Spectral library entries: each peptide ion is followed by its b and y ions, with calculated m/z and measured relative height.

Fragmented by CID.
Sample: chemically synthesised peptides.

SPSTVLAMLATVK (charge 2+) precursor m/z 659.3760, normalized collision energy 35
846.512 = 1.00 [y8] / 733.428 = 0.57 [y7]
531.350 = 0.34 [y5] / 418.266 = 0.25 [y4]
945.580 = 0.23 [y9] / 347.229 = 0.21 [y3]
971.523 = 0.19 [b10] / 472.240 = 0.19 [b5]
585.324 = 0.19 [b6] / 900.486 = 0.17 [b9]
567.334 = 0.13 [y11++] / 1133.660 = 0.10 [y11]
615.860 = 0.10 [y12++] / 1046.628 = 0.08 [y10]
787.402 = 0.08 [b8] / 373.172 = 0.05 [b4]
473.294 = 0.05 [y9++] / 1171.639 = 0.03 [b12]
246.181 = 0.02 [y2] / 1072.571 = 0.02 [b11]
523.818 = 0.02 [y10++] / 367.217 = 0.02 [y7++]
272.124 = 0.02 [b3] / 662.391 = 0.01 [y6]
185.092 = 0.01 [b2]

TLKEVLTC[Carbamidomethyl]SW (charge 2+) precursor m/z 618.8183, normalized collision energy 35
684.429 = 1.00 [b6] / 553.208 = 0.94 [y4]
571.345 = 0.70 [b5] / 666.292 = 0.62 [y5]
785.477 = 0.53 [b7] / 452.160 = 0.45 [y3]
1032.539 = 0.36 [b9] / 945.507 = 0.35 [b8]
1022.498 = 0.27 [y8] / 292.129 = 0.23 [y2]
894.403 = 0.18 [y7] / 205.097 = 0.09 [y1]
472.277 = 0.09 [b4] / 765.360 = 0.07 [y6]
516.773 = 0.07 [b9++] / 343.234 = 0.05 [b3]
215.139 = 0.04 [b2] / 568.294 = 0.04 [y9++]
511.752 = 0.04 [y8++] / 473.257 = 0.02 [b8++]
286.176 = 0.01 [b5++] / 393.242 = 0.01 [b7++]

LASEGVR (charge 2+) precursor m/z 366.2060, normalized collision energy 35
547.283 = 1.00 [y5] / 185.128 = 0.57 [b2]
618.321 = 0.15 [y6] / 175.119 = 0.14 [y1]
274.145 = 0.13 [y5++] / 274.187 = 0.13 [y2]
272.160 = 0.11 [b3] / 331.209 = 0.09 [y3]
401.203 = 0.07 [b4] / 309.664 = 0.07 [y6++]
460.251 = 0.06 [y4] / 458.225 = 0.05 [b5]
557.293 = 0.03 [b6]

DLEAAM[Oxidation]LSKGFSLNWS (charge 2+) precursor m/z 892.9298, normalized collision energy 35
1179.571 = 1.00 [b11] / 1379.688 = 0.66 [b13]
1493.730 = 0.29 [b14] / 606.288 = 0.28 [y5]
760.355 = 0.24 [b7] / 810.378 = 0.23 [y7]
747.369 = 0.23 [b14++] / 1266.604 = 0.22 [b12]
406.172 = 0.19 [y3] / 975.482 = 0.19 [b9]
847.387 = 0.17 [b8] / 1025.505 = 0.16 [y9]
938.473 = 0.10 [y8] / 292.129 = 0.09 [y2]
519.256 = 0.09 [y4] / 1032.503 = 0.07 [b10]
647.271 = 0.07 [b6] / 633.805 = 0.07 [b12++]
1285.625 = 0.07 [y11] / 1138.589 = 0.06 [y10]
753.357 = 0.04 [y6] / 778.874 = 0.04 [y14++]
590.289 = 0.04 [b11++] / 690.347 = 0.04 [b13++]
1356.662 = 0.03 [y12] / 714.353 = 0.03 [y13++]
500.235 = 0.03 [b5] / 1427.699 = 0.02 [y13]
429.198 = 0.02 [b4] / 358.161 = 0.02 [b3]
835.416 = 0.01 [y15++] / 678.834 = 0.01 [y12++]
643.316 = 0.01 [y11++] / 1556.741 = 0.01 [y14]
488.244 = 0.01 [b9++] / 513.256 = 0.01 [y9++]
469.740 = 0.01 [y8++]

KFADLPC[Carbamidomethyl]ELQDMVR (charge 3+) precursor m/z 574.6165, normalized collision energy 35
648.313 = 1.00 [y5] / 520.255 = 0.78 [y4]
537.768 = 0.65 [b9++] / 601.797 = 0.55 [b10++]
774.365 = 0.42 [b13++] / 761.397 = 0.33 [y6]
890.440 = 0.31 [y7] / 659.311 = 0.26 [b11++]
961.445 = 0.25 [b8] / 481.226 = 0.23 [b8++]
416.705 = 0.20 [b7++] / 525.739 = 0.20 [y8++]
405.228 = 0.19 [y3] / 724.831 = 0.14 [b12++]
381.202 = 0.14 [y6++] / 462.235 = 0.14 [b4]
274.187 = 0.13 [y2] / 175.119 = 0.11 [y1]
832.402 = 0.11 [b7] / 672.372 = 0.10 [b6]
630.807 = 0.09 [y10++] / 797.374 = 0.09 [y13++]
1050.471 = 0.08 [y8] / 1074.529 = 0.07 [b9]
688.321 = 0.06 [y11++] / 324.660 = 0.06 [y5++]
347.208 = 0.06 [b3] / 288.163 = 0.06 [b5++]
445.724 = 0.04 [y7++] / 336.689 = 0.03 [b6++]
276.171 = 0.02 [b2] / 203.118 = 0.01 [y3++]
1202.587 = 0.01 [b10] / 575.319 = 0.01 [b5]
174.108 = 0.01 [b3++] / 1260.608 = 0.01 [y10]

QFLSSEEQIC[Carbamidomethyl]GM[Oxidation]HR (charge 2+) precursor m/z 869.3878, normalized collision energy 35
805.359 = 1.00 [y13++] / 782.332 = 0.44 [b13++]
676.265 = 0.22 [y5] / 675.282 = 0.21 [y11++]
1046.451 = 0.16 [y8] / 731.824 = 0.16 [y12++]
917.408 = 0.12 [y7] / 1175.493 = 0.10 [y9]
1262.525 = 0.10 [y10] / 1349.557 = 0.10 [y11]
789.349 = 0.09 [y6] / 588.250 = 0.09 [y9++]
631.766 = 0.09 [y10++] / 459.208 = 0.08 [y7++]
459.213 = 0.08 [y3] / 312.178 = 0.08 [y2]
1563.657 = 0.07 [b13] / 821.368 = 0.05 [b7]
523.729 = 0.05 [y8++] / 1462.641 = 0.04 [y12]
563.282 = 0.04 [b5] / 389.218 = 0.04 [b3]
516.235 = 0.03 [y4] / 476.250 = 0.03 [b4]
276.134 = 0.02 [b2] / 949.426 = 0.02 [b8]
1062.510 = 0.01 [b9] / 1426.598 = 0.01 [b12]
1279.562 = 0.01 [b11] / 1222.541 = 0.01 [b10]

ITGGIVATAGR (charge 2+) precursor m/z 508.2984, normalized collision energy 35
574.331 = 1.00 [y6] / 801.458 = 0.66 [y9]
475.262 = 0.52 [y5] / 442.266 = 0.43 [b5]
404.225 = 0.25 [y4] / 541.334 = 0.21 [b6]
215.139 = 0.20 [b2] / 329.182 = 0.19 [b4]
612.372 = 0.12 [b7] / 303.178 = 0.10 [y3]
902.505 = 0.08 [y10] / 687.415 = 0.08 [y7]
451.756 = 0.07 [y10++] / 744.436 = 0.06 [y8]
232.140 = 0.05 [y2] / 784.456 = 0.03 [b9]
713.419 = 0.03 [b8] / 401.233 = 0.03 [y9++]
175.119 = 0.02 [y1] / 841.478 = 0.01 [b10]
272.160 = 0.01 [b3] / 344.211 = 0.01 [y7++]
372.722 = 0.01 [y8++] / 287.669 = 0.01 [y6++]
238.135 = 0.01 [y5++]

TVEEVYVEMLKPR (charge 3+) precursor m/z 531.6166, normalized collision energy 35
696.863 = 1.00 [y11++] / 201.123 = 0.11 [b2]
513.351 = 0.09 [y4] / 632.342 = 0.08 [y10++]
518.286 = 0.07 [y8++] / 567.821 = 0.04 [y9++]
746.397 = 0.02 [y12++] / 459.209 = 0.02 [b4]
400.267 = 0.01 [y3] / 330.166 = 0.01 [b3]
387.221 = 0.01 [y6++] / 436.755 = 0.01 [y7++]
558.277 = 0.01 [b5] / 272.172 = 0.01 [y2]
322.699 = 0.01 [y5++] / 175.119 = 0.01 [y1]
644.391 = 0.01 [y5] / 773.434 = 0.01 [y6]
721.340 = 0.01 [b6] / 820.409 = 0.01 [b7]
949.451 = 0.01 [b8] / 661.339 = 0.01 [b11++]
200.637 = 0.01 [y3++] / 257.179 = 0.01 [y4++]
872.502 = 0.01 [y7] / 1134.634 = 0.01 [y9]
1035.566 = 0.01 [y8]